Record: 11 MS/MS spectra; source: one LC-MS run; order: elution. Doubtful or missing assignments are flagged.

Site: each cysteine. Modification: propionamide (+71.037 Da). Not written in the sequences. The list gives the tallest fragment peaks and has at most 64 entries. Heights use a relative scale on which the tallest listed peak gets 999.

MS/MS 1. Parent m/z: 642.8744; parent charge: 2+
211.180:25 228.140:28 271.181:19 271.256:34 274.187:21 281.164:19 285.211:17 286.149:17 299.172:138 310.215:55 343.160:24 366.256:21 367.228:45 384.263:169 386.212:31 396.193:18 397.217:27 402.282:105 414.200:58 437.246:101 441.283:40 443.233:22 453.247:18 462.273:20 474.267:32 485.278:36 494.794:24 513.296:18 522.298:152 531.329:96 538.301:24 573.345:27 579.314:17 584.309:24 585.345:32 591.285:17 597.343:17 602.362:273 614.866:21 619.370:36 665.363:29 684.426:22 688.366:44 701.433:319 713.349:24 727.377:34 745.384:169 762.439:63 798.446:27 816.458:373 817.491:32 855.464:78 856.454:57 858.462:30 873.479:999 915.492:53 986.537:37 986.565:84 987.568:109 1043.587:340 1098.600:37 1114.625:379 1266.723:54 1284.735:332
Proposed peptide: GLAGLGDVAEVRK 0.99
Chemical formula: C55H97N17O18; Explained intensity: 72%; From protein: Glycogen phosphorylase, brain form (PYGB, P11216); Measured neutral mass: 1283.734 Da; Residues the ladder does not order: G1-L2, V11-K13
Annotation:
211.180 25 unassigned
228.140 28 unassigned
271.181 19 unassigned
271.256 34 unassigned
274.187 21 unassigned
281.164 19 b4-18
285.211 17 unassigned
286.149 17 unassigned
299.172 138 b4
310.215 55 unassigned
343.160 24 internal GLGD
366.256 21 unassigned
367.228 45 unassigned
384.263 169 unassigned
386.212 31 unassigned
396.193 18 unassigned
397.217 27 unassigned
402.282 105 y3
414.200 58 unassigned
437.246 101 y8^2
441.283 40 unassigned
443.233 22 unassigned
453.247 18 unassigned
462.273 20 unassigned
474.267 32 unassigned
485.278 36 y9-17^2
494.794 24 unassigned
513.296 18 y10-18^2
522.298 152 y10^2
531.329 96 y4
538.301 24 unassigned
573.345 27 unassigned
579.314 17 unassigned
584.309 24 b7
585.345 32 y5-17
591.285 17 unassigned
597.343 17 unassigned
602.362 273 y5
614.866 21 unassigned
619.370 36 unassigned
665.363 29 b8-18
684.426 22 unassigned
688.366 44 unassigned
701.433 319 y6
713.349 24 unassigned
727.377 34 unassigned
745.384 169 unassigned
762.439 63 unassigned
798.446 27 y7-18
816.458 373 y7
817.491 32 unassigned
855.464 78 y8-18
856.454 57 y8-17
858.462 30 unassigned
873.479 999 y8
915.492 53 unassigned
986.537 37 unassigned
986.565 84 y9
987.568 109 unassigned
1043.587 340 y10
1098.600 37 unassigned
1114.625 379 y11
1266.723 54 unassigned
1284.735 332 precursor

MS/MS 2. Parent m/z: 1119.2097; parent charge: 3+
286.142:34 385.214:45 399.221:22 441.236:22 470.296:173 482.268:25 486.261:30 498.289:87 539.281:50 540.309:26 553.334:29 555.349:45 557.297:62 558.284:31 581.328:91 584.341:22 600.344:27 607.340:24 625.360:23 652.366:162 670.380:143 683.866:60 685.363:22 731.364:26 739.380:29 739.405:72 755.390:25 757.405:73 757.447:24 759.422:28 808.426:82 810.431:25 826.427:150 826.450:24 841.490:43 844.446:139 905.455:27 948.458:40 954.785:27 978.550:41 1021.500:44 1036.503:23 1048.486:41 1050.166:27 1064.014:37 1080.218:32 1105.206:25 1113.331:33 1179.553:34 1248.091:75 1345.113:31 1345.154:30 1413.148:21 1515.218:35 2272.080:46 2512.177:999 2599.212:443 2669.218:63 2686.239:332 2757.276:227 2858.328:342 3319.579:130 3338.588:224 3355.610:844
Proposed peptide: VLDGLTASSPGSGSSSGSNSGGGAGSGSVHPAGTAGVLR 0.90
Chemical formula: C135H223N45O55; Explained intensity: 74%; From protein: Syntaxin-binding protein 5-like (STXBP5L, Q9Y2K9); Measured neutral mass: 3354.607 Da; Residues the ladder does not order: V1-L2, D3-L5, P10-G11, S12-S14, S15-V29, P31-R39
Annotation:
286.142 34 internal LDG
385.214 45 unassigned
399.221 22 internal LDGL
441.236 22 unassigned
470.296 173 a5
482.268 25 unassigned
486.261 30 unassigned
498.289 87 b5
539.281 50 unassigned
540.309 26 unassigned
553.334 29 unassigned
555.349 45 unassigned
557.297 62 unassigned
558.284 31 unassigned
581.328 91 b6-18
584.341 22 unassigned
600.344 27 unassigned
607.340 24 unassigned
625.360 23 unassigned
652.366 162 b7-18
670.380 143 b7
683.866 60 unassigned
685.363 22 unassigned
731.364 26 unassigned
739.380 29 unassigned
739.405 72 b8-18
755.390 25 unassigned
757.405 73 b8
757.447 24 unassigned
759.422 28 unassigned
808.426 82 unassigned
810.431 25 unassigned
826.427 150 b9-18
826.450 24 unassigned
841.490 43 y9
844.446 139 b9
905.455 27 unassigned
948.458 40 unassigned
954.785 27 unassigned
978.550 41 y10
1021.500 44 unassigned
1036.503 23 unassigned
1048.486 41 y37^3
1050.166 27 unassigned
1064.014 37 y25^2
1080.218 32 unassigned
1105.206 25 unassigned
1113.331 33 unassigned
1179.553 34 y28^2
1248.091 75 y30-17^2
1345.113 31 unassigned
1345.154 30 unassigned
1413.148 21 unassigned
1515.218 35 unassigned
2272.080 46 unassigned
2512.177 999 y30
2599.212 443 y31
2669.218 63 y32-17
2686.239 332 y32
2757.276 227 y33
2858.328 342 y34
3319.579 130 unassigned
3338.588 224 unassigned
3355.610 844 precursor

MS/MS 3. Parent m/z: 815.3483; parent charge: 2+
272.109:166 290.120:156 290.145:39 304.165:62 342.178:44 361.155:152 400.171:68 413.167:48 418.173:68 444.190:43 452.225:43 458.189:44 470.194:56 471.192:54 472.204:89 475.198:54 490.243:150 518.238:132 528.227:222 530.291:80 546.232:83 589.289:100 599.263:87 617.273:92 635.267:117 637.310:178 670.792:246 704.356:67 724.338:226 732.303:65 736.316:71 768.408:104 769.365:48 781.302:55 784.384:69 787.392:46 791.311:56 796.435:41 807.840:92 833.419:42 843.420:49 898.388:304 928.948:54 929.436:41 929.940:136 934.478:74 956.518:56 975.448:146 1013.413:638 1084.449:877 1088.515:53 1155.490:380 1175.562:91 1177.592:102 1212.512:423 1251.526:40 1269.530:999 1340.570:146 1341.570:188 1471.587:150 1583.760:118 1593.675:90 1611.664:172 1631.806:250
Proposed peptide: DKCTDFLCSNADR 0.45
Measured neutral mass: 1628.682 Da
Annotation:
272.109 166 unassigned
290.120 156 unassigned
290.145 39 y2
304.165 62 unassigned
342.178 44 unassigned
361.155 152 unassigned
400.171 68 b3-18
413.167 48 unassigned
418.173 68 b3
444.190 43 unassigned
452.225 43 unassigned
458.189 44 unassigned
470.194 56 unassigned
471.192 54 unassigned
472.204 89 unassigned
475.198 54 unassigned
490.243 150 unassigned
518.238 132 unassigned
528.227 222 unassigned
530.291 80 unassigned
546.232 83 unassigned
589.289 100 unassigned
599.263 87 unassigned
617.273 92 unassigned
635.267 117 b10^2
637.310 178 unassigned
670.792 246 b11^2
704.356 67 unassigned
724.338 226 unassigned
732.303 65 unassigned
736.316 71 y6
768.408 104 unassigned
769.365 48 unassigned
781.302 55 unassigned
784.384 69 unassigned
787.392 46 unassigned
791.311 56 unassigned
796.435 41 unassigned
807.840 92 unassigned
833.419 42 unassigned
843.420 49 unassigned
898.388 304 unassigned
928.948 54 unassigned
929.436 41 unassigned
929.940 136 unassigned
934.478 74 unassigned
956.518 56 unassigned
975.448 146 unassigned
1013.413 638 unassigned
1084.449 877 unassigned
1088.515 53 unassigned
1155.490 380 b9
1175.562 91 unassigned
1177.592 102 unassigned
1212.512 423 y10
1251.526 40 b10-18
1269.530 999 b10
1340.570 146 b11
1341.570 188 b11 isotope
1471.587 150 unassigned
1583.760 118 unassigned
1593.675 90 unassigned
1611.664 172 unassigned
1631.806 250 unassigned

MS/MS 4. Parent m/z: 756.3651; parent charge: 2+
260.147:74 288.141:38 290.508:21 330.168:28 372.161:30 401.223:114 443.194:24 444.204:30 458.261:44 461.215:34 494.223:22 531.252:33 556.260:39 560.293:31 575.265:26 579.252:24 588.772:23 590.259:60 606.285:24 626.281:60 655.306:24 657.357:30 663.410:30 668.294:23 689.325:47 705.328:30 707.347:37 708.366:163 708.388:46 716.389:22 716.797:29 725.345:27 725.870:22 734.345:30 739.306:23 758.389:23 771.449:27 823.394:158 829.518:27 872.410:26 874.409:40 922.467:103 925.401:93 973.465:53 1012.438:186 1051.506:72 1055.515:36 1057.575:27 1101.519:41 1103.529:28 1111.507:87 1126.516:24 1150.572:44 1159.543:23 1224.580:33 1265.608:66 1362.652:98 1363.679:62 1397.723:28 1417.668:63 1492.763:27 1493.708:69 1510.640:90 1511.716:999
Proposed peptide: CLLVSGFDSQSER 0.90
Chemical formula: C63H102N18O23S; Explained intensity: 43%; From protein: Coronin-7 (CORO7, P57737); Measured neutral mass: 1510.716 Da; Residues the ladder does not order: C1-L2, G6-D8, S9-R13
Annotation:
260.147 74 a2
288.141 38 b2
290.508 21 unassigned
330.168 28 unassigned
372.161 30 unassigned
401.223 114 b3
443.194 24 unassigned
444.204 30 unassigned
458.261 44 unassigned
461.215 34 unassigned
494.223 22 unassigned
531.252 33 unassigned
556.260 39 y10^2
560.293 31 unassigned
575.265 26 unassigned
579.252 24 unassigned
588.772 23 unassigned
590.259 60 unassigned
606.285 24 y5
626.281 60 unassigned
655.306 24 unassigned
657.357 30 unassigned
663.410 30 unassigned
668.294 23 unassigned
689.325 47 unassigned
705.328 30 unassigned
707.347 37 unassigned
708.366 163 unassigned
708.388 46 unassigned
716.389 22 unassigned
716.797 29 unassigned
725.345 27 unassigned
725.870 22 unassigned
734.345 30 unassigned
739.306 23 unassigned
758.389 23 unassigned
771.449 27 unassigned
823.394 158 unassigned
829.518 27 unassigned
872.410 26 unassigned
874.409 40 unassigned
922.467 103 unassigned
925.401 93 y8
973.465 53 unassigned
1012.438 186 y9
1051.506 72 unassigned
1055.515 36 unassigned
1057.575 27 unassigned
1101.519 41 unassigned
1103.529 28 b10-18
1111.507 87 y10
1126.516 24 unassigned
1150.572 44 unassigned
1159.543 23 unassigned
1224.580 33 y11
1265.608 66 unassigned
1362.652 98 unassigned
1363.679 62 unassigned
1397.723 28 unassigned
1417.668 63 unassigned
1492.763 27 unassigned
1493.708 69 unassigned
1510.640 90 unassigned
1511.716 999 precursor

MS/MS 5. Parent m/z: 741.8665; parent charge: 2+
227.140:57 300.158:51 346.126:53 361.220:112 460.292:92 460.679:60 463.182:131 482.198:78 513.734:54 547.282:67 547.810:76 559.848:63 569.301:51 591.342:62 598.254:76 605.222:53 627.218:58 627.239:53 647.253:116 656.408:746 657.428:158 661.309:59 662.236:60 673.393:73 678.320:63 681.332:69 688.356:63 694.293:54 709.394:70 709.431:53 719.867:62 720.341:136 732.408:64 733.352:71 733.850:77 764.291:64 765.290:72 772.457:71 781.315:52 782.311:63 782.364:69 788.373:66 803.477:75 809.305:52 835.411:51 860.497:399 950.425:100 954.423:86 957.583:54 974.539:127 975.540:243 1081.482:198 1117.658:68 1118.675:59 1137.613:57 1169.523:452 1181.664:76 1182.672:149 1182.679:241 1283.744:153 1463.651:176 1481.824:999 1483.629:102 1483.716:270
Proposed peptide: ETDYNGFPVVVSR 0.99
Chemical formula: C66H99N17O22; Explained intensity: 26%; From protein: H(+)/Cl(-) exchange transporter 4 (CLCN4, P51793); Measured neutral mass: 1481.718 Da; Residues the ladder does not order: E1-D3, P8-V9, V11-R13
Annotation:
227.140 57 unassigned
300.158 51 unassigned
346.126 53 b3
361.220 112 y3
460.292 92 y4
460.679 60 unassigned
463.182 131 unassigned
482.198 78 unassigned
513.734 54 unassigned
547.282 67 unassigned
547.810 76 unassigned
559.848 63 unassigned
569.301 51 y10^2
591.342 62 unassigned
598.254 76 unassigned
605.222 53 b5-18
627.218 58 unassigned
627.239 53 unassigned
647.253 116 unassigned
656.408 746 y6
657.428 158 unassigned
661.309 59 unassigned
662.236 60 b6-18
673.393 73 unassigned
678.320 63 unassigned
681.332 69 unassigned
688.356 63 unassigned
694.293 54 unassigned
709.394 70 unassigned
709.431 53 unassigned
719.867 62 unassigned
720.341 136 unassigned
732.408 64 unassigned
733.352 71 precursor-17^2
733.850 77 precursor-17^2 isotope
764.291 64 unassigned
765.290 72 unassigned
772.457 71 unassigned
781.315 52 unassigned
782.311 63 unassigned
782.364 69 unassigned
788.373 66 unassigned
803.477 75 y7
809.305 52 b7-18
835.411 51 unassigned
860.497 399 y8
950.425 100 unassigned
954.423 86 unassigned
957.583 54 unassigned
974.539 127 y9
975.540 243 unassigned
1081.482 198 unassigned
1117.658 68 unassigned
1118.675 59 unassigned
1137.613 57 y10
1169.523 452 unassigned
1181.664 76 unassigned
1182.672 149 unassigned
1182.679 241 unassigned
1283.744 153 unassigned
1463.651 176 unassigned
1481.824 999 unassigned
1483.629 102 unassigned
1483.716 270 unassigned

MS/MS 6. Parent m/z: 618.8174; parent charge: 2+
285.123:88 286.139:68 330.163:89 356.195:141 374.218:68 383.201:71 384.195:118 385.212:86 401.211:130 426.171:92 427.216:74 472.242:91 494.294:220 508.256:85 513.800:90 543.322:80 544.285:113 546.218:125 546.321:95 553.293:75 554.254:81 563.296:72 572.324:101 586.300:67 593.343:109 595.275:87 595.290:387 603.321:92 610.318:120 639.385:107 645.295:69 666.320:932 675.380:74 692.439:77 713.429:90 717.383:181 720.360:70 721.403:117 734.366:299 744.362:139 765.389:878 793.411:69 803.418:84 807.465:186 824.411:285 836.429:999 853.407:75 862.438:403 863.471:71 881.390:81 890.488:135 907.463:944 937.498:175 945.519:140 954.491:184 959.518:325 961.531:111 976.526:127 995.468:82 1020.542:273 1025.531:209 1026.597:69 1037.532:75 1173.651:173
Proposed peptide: SELAAVASEFGR 0.99
Chemical formula: C53H85N15O19; Explained intensity: 44%; From protein: E3 ubiquitin-protein ligase TRIM41 (TRIM41, Q8WV44); Measured neutral mass: 1235.620 Da; Residues the ladder does not order: S1-E2, E9-R12
Annotation:
285.123 88 unassigned
286.139 68 unassigned
330.163 89 b3
356.195 141 unassigned
374.218 68 unassigned
383.201 71 y7^2
384.195 118 unassigned
385.212 86 internal ELAA
401.211 130 b4
426.171 92 unassigned
427.216 74 unassigned
472.242 91 b5
494.294 220 unassigned
508.256 85 y4
513.800 90 unassigned
543.322 80 unassigned
544.285 113 unassigned
546.218 125 unassigned
546.321 95 unassigned
553.293 75 b6-18
554.254 81 unassigned
563.296 72 unassigned
572.324 101 unassigned
586.300 67 unassigned
593.343 109 unassigned
595.275 87 unassigned
595.290 387 y5
603.321 92 unassigned
610.318 120 unassigned
639.385 107 unassigned
645.295 69 unassigned
666.320 932 y6
675.380 74 unassigned
692.439 77 unassigned
713.429 90 unassigned
717.383 181 unassigned
720.360 70 unassigned
721.403 117 unassigned
734.366 299 unassigned
744.362 139 unassigned
765.389 878 y7
793.411 69 unassigned
803.418 84 unassigned
807.465 186 unassigned
824.411 285 unassigned
836.429 999 y8
853.407 75 unassigned
862.438 403 unassigned
863.471 71 unassigned
881.390 81 unassigned
890.488 135 unassigned
907.463 944 y9
937.498 175 unassigned
945.519 140 unassigned
954.491 184 unassigned
959.518 325 unassigned
961.531 111 unassigned
976.526 127 unassigned
995.468 82 unassigned
1020.542 273 y10
1025.531 209 unassigned
1026.597 69 unassigned
1037.532 75 unassigned
1173.651 173 unassigned

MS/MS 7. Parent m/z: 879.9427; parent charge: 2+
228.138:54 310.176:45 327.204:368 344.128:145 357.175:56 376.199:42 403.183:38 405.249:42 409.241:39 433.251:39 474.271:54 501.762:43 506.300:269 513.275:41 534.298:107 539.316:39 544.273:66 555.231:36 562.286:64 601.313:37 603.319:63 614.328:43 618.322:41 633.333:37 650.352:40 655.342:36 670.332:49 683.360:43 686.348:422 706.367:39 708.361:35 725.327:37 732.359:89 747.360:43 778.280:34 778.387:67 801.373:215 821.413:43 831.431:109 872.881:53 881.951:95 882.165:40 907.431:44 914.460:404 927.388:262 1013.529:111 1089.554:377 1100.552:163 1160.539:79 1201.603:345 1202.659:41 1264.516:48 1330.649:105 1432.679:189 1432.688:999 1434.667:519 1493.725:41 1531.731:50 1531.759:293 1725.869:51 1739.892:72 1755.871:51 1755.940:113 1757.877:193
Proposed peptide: NLVPMDPNGLSDPYVK 0.90
Chemical formula: C78H123N19O25S; Explained intensity: 25%; From protein: Protein kinase C beta type (PRKCB, P05771); Measured neutral mass: 1757.871 Da; Residues the ladder does not order: N1-L2, P4-D6, P7-L10, S11-D12, Y14-K16
Annotation:
228.138 54 b2
310.176 45 b3-17
327.204 368 b3
344.128 145 internal PMD
357.175 56 unassigned
376.199 42 unassigned
403.183 38 unassigned
405.249 42 unassigned
409.241 39 y3
433.251 39 unassigned
474.271 54 unassigned
501.762 43 unassigned
506.300 269 y4
513.275 41 unassigned
534.298 107 unassigned
539.316 39 unassigned
544.273 66 unassigned
555.231 36 unassigned
562.286 64 unassigned
601.313 37 unassigned
603.319 63 y5-18
614.328 43 unassigned
618.322 41 unassigned
633.333 37 unassigned
650.352 40 unassigned
655.342 36 unassigned
670.332 49 b6
683.360 43 unassigned
686.348 422 unassigned
706.367 39 unassigned
708.361 35 y6
725.327 37 unassigned
732.359 89 unassigned
747.360 43 unassigned
778.280 34 unassigned
778.387 67 unassigned
801.373 215 unassigned
821.413 43 unassigned
831.431 109 unassigned
872.881 53 unassigned
881.951 95 unassigned
882.165 40 unassigned
907.431 44 unassigned
914.460 404 unassigned
927.388 262 unassigned
1013.529 111 unassigned
1089.554 377 y10
1100.552 163 unassigned
1160.539 79 unassigned
1201.603 345 unassigned
1202.659 41 unassigned
1264.516 48 unassigned
1330.649 105 unassigned
1432.679 189 y13
1432.688 999 unassigned
1434.667 519 unassigned
1493.725 41 unassigned
1531.731 50 unassigned
1531.759 293 y14
1725.869 51 unassigned
1739.892 72 unassigned
1755.871 51 unassigned
1755.940 113 unassigned
1757.877 193 unassigned

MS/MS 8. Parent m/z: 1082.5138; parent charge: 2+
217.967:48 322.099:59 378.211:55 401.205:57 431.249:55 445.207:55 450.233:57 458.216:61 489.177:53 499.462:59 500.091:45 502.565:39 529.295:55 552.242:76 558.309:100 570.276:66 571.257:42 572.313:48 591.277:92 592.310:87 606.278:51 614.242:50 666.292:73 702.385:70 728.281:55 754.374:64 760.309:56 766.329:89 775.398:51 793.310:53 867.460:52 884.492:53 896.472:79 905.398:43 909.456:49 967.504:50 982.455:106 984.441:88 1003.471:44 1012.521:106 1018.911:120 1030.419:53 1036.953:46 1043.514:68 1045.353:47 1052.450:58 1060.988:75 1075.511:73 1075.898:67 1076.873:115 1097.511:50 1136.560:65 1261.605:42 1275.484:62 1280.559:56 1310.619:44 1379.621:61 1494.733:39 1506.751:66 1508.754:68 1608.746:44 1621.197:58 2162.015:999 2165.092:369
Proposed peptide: ISAEGVDIVLDCLCGDNTGK 0.90
Chemical formula: C89H150N24O34S2; Explained intensity: 9%; From protein: Synaptic vesicle membrane protein VAT-1 homolog-like (VAT1L, Q9HCJ6); Measured neutral mass: 2163.013 Da; Residues the ladder does not order: I1-S2, A3-E4, V6-I8, L10-D11, C12-C14, G15-K20
Annotation:
217.967 48 unassigned
322.099 59 unassigned
378.211 55 unassigned
401.205 57 b4
431.249 55 unassigned
445.207 55 unassigned
450.233 57 unassigned
458.216 61 b5
489.177 53 unassigned
499.462 59 unassigned
500.091 45 unassigned
502.565 39 unassigned
529.295 55 unassigned
552.242 76 unassigned
558.309 100 unassigned
570.276 66 unassigned
571.257 42 unassigned
572.313 48 unassigned
591.277 92 y6
592.310 87 unassigned
606.278 51 unassigned
614.242 50 unassigned
666.292 73 unassigned
702.385 70 unassigned
728.281 55 unassigned
754.374 64 unassigned
760.309 56 unassigned
766.329 89 unassigned
775.398 51 unassigned
793.310 53 unassigned
867.460 52 unassigned
884.492 53 unassigned
896.472 79 unassigned
905.398 43 unassigned
909.456 49 unassigned
967.504 50 unassigned
982.455 106 y18^2
984.441 88 unassigned
1003.471 44 unassigned
1012.521 106 unassigned
1018.911 120 unassigned
1030.419 53 unassigned
1036.953 46 unassigned
1043.514 68 unassigned
1045.353 47 unassigned
1052.450 58 y9
1060.988 75 unassigned
1075.511 73 unassigned
1075.898 67 unassigned
1076.873 115 unassigned
1097.511 50 unassigned
1136.560 65 unassigned
1261.605 42 unassigned
1275.484 62 unassigned
1280.559 56 y11
1310.619 44 unassigned
1379.621 61 y12
1494.733 39 unassigned
1506.751 66 unassigned
1508.754 68 unassigned
1608.746 44 unassigned
1621.197 58 unassigned
2162.015 999 unassigned
2165.092 369 unassigned

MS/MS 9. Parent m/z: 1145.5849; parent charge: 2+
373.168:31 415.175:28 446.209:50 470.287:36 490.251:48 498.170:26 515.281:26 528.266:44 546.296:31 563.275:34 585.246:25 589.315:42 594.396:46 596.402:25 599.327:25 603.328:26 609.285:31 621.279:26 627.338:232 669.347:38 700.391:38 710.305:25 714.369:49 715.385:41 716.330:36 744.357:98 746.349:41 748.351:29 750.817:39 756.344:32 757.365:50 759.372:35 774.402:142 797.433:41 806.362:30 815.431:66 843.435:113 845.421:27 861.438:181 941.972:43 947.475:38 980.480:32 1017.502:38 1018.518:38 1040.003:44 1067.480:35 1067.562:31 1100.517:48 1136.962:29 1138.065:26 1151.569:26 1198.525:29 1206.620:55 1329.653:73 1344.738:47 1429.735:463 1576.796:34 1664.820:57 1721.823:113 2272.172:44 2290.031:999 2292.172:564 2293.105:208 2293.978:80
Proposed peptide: VLGEEVSFPLTGCLGQVVEDK 0.90
Chemical formula: C101H164N24O34S; Explained intensity: 29%; From protein: cGMP-dependent 3',5'-cyclic phosphodiesterase (PDE2A, O00408); Measured neutral mass: 2289.155 Da; Residues the ladder does not order: V1-E5, P9-L14, G15-Q16, V18-K21
Annotation:
373.168 31 y3-18
415.175 28 unassigned
446.209 50 internal LTGC
470.287 36 unassigned
490.251 48 y4
498.170 26 unassigned
515.281 26 unassigned
528.266 44 b5
546.296 31 unassigned
563.275 34 unassigned
585.246 25 unassigned
589.315 42 y5
594.396 46 unassigned
596.402 25 unassigned
599.327 25 unassigned
603.328 26 unassigned
609.285 31 unassigned
621.279 26 unassigned
627.338 232 b6
669.347 38 unassigned
700.391 38 unassigned
710.305 25 unassigned
714.369 49 b7
715.385 41 unassigned
716.330 36 unassigned
744.357 98 unassigned
746.349 41 unassigned
748.351 29 unassigned
750.817 39 unassigned
756.344 32 unassigned
757.365 50 y7-17
759.372 35 unassigned
774.402 142 y7
797.433 41 unassigned
806.362 30 unassigned
815.431 66 unassigned
843.435 113 b8-18
845.421 27 unassigned
861.438 181 b8
941.972 43 unassigned
947.475 38 unassigned
980.480 32 unassigned
1017.502 38 unassigned
1018.518 38 unassigned
1040.003 44 unassigned
1067.480 35 unassigned
1067.562 31 unassigned
1100.517 48 unassigned
1136.962 29 unassigned
1138.065 26 unassigned
1151.569 26 unassigned
1198.525 29 unassigned
1206.620 55 unassigned
1329.653 73 unassigned
1344.738 47 unassigned
1429.735 463 y13
1576.796 34 y14
1664.820 57 unassigned
1721.823 113 unassigned
2272.172 44 unassigned
2290.031 999 unassigned
2292.172 564 unassigned
2293.105 208 unassigned
2293.978 80 unassigned

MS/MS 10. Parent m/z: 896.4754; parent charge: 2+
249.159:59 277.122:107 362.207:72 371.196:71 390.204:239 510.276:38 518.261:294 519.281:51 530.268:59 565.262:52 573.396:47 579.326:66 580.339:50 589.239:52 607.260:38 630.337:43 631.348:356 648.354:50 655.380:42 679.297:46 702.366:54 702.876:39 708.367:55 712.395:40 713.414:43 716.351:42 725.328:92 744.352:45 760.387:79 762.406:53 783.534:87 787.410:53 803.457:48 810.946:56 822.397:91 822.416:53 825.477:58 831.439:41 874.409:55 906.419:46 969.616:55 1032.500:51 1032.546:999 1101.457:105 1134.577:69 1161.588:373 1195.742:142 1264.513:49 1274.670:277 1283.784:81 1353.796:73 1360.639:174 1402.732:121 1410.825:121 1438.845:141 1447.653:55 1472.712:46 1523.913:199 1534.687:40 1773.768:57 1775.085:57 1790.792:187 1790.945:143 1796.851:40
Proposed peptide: (ac)-AYIQLEPLNEGFLSR 0.99
Chemical formula: C82H126N20O25; Explained intensity: 47%; From protein: Synaptotagmin-17 (SYT17, Q9BSW7); Measured neutral mass: 1790.936 Da; Residues the ladder does not order: A1-Y2, P7-L8, G11-R15
Annotation:
249.159 59 unassigned
277.122 107 b2
362.207 72 a3
371.196 71 unassigned
390.204 239 b3
510.276 38 unassigned
518.261 294 b4
519.281 51 unassigned
530.268 59 unassigned
565.262 52 unassigned
573.396 47 unassigned
579.326 66 y5
580.339 50 unassigned
589.239 52 unassigned
607.260 38 unassigned
630.337 43 unassigned
631.348 356 b5
648.354 50 unassigned
655.380 42 unassigned
679.297 46 unassigned
702.366 54 unassigned
702.876 39 unassigned
708.367 55 y6
712.395 40 unassigned
713.414 43 unassigned
716.351 42 unassigned
725.328 92 unassigned
744.352 45 unassigned
760.387 79 b6
762.406 53 unassigned
783.534 87 unassigned
787.410 53 unassigned
803.457 48 unassigned
810.946 56 unassigned
822.397 91 unassigned
822.416 53 y7
825.477 58 unassigned
831.439 41 y14-17^2
874.409 55 unassigned
906.419 46 unassigned
969.616 55 unassigned
1032.500 51 unassigned
1032.546 999 y9
1101.457 105 unassigned
1134.577 69 unassigned
1161.588 373 y10
1195.742 142 unassigned
1264.513 49 unassigned
1274.670 277 y11
1283.784 81 unassigned
1353.796 73 unassigned
1360.639 174 unassigned
1402.732 121 y12
1410.825 121 unassigned
1438.845 141 unassigned
1447.653 55 unassigned
1472.712 46 unassigned
1523.913 199 unassigned
1534.687 40 unassigned
1773.768 57 unassigned
1775.085 57 unassigned
1790.792 187 unassigned
1790.945 143 unassigned
1796.851 40 unassigned

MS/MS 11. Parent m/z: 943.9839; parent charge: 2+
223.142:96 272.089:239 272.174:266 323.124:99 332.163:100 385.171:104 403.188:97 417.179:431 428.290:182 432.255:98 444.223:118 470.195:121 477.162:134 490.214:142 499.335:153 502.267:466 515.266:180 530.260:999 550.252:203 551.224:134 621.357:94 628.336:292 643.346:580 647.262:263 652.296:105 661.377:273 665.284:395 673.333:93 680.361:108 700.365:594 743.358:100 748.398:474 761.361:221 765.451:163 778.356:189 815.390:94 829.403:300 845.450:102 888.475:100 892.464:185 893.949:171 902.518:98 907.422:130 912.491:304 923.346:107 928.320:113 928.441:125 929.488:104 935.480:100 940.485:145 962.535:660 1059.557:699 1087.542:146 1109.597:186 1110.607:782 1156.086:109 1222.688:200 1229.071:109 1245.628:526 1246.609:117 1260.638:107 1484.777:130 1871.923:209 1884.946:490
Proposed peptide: DSSLFDIFTLSCNLLK 0.90
Chemical formula: C85H135N19O27S; Explained intensity: 26%; From protein: Exportin-7 (XPO7, Q9UIA9); Measured neutral mass: 1885.953 Da; Residues the ladder does not order: D1-L4, T9-L10, C12-K16
Annotation:
223.142 96 unassigned
272.089 239 b3-18
272.174 266 unassigned
323.124 99 unassigned
332.163 100 unassigned
385.171 104 b4-18
403.188 97 b4
417.179 431 unassigned
428.290 182 unassigned
432.255 98 unassigned
444.223 118 unassigned
470.195 121 unassigned
477.162 134 unassigned
490.214 142 unassigned
499.335 153 unassigned
502.267 466 unassigned
515.266 180 internal CNLL
530.260 999 unassigned
550.252 203 b5
551.224 134 unassigned
621.357 94 unassigned
628.336 292 unassigned
643.346 580 unassigned
647.262 263 b6-18
652.296 105 unassigned
661.377 273 y5
665.284 395 b6
673.333 93 unassigned
680.361 108 unassigned
700.365 594 unassigned
743.358 100 unassigned
748.398 474 y6
761.361 221 unassigned
765.451 163 unassigned
778.356 189 b7
815.390 94 unassigned
829.403 300 unassigned
845.450 102 unassigned
888.475 100 unassigned
892.464 185 unassigned
893.949 171 unassigned
902.518 98 unassigned
907.422 130 b8-18
912.491 304 unassigned
923.346 107 unassigned
928.320 113 unassigned
928.441 125 unassigned
929.488 104 unassigned
935.480 100 precursor-17^2
940.485 145 unassigned
962.535 660 y8
1059.557 699 unassigned
1087.542 146 unassigned
1109.597 186 y9
1110.607 782 unassigned
1156.086 109 unassigned
1222.688 200 y10
1229.071 109 unassigned
1245.628 526 unassigned
1246.609 117 unassigned
1260.638 107 unassigned
1484.777 130 y12
1871.923 209 unassigned
1884.946 490 unassigned

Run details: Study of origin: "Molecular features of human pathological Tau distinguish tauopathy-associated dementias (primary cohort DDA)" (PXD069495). Sample: Homo sapiens. The sample was digested using trypsin. Data acquired on timsTOF Pro.